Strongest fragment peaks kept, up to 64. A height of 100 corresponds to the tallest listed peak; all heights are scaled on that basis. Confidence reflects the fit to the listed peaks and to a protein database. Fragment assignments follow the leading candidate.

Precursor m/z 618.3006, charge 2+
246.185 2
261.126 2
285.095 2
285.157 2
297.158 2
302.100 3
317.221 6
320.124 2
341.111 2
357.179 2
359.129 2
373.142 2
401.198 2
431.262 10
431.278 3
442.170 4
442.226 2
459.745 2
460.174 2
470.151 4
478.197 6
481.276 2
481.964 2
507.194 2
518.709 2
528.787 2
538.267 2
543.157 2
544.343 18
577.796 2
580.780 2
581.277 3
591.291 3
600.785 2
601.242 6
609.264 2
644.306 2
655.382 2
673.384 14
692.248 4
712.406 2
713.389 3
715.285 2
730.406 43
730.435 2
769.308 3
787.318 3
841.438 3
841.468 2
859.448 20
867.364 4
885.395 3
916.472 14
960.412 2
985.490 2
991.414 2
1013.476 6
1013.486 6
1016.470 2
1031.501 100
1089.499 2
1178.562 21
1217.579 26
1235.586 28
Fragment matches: 246.185 is y(2) +VK, 317.221 is y(3) +A, 431.262 is y(4) +N, 544.343 is y(5) +I, 673.384 is y(6) +E, 730.406 is y(7) +G, 859.448 is y(8) +E, 916.472 is y(9) +G, 1031.501 is y(10) +N(deam), 1178.562 is y(11) +F, 320.124 is b(3) +GFN(deam), 692.248 is b(7), 1089.499 is b(11), 655.382 is y(6)-H2O, 712.406 is y(7)-H2O, 713.389 is y(7)-NH3, 841.438 is y(8)-H2O, 1013.486 is y(10)-H2O, 580.780 is y(11)-H2O++, 581.277 is y(11)-NH3++, 359.129 is b(4)-H2O, 787.318 is b(8)-H2O, 1235.586 is prec, 285.157 is internal NAV, 302.100 is internal N(deam)GE, 357.179 is internal EIN
ID: GFN(deam)GEGEINAVK [99%]
Formula: C53H82N14O20
Calculated mass: 1234.5830 Da
Mass error: +3.0 ppm
From protein: TonB-dependent receptor (CCNA_01859, A0A0H3C8C8)
Taxon: Caulobacter vibrioides

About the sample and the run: Source species: Caulobacter vibrioides NA1000. For digestion, trypsin was used. Instrument = timsTOF Pro.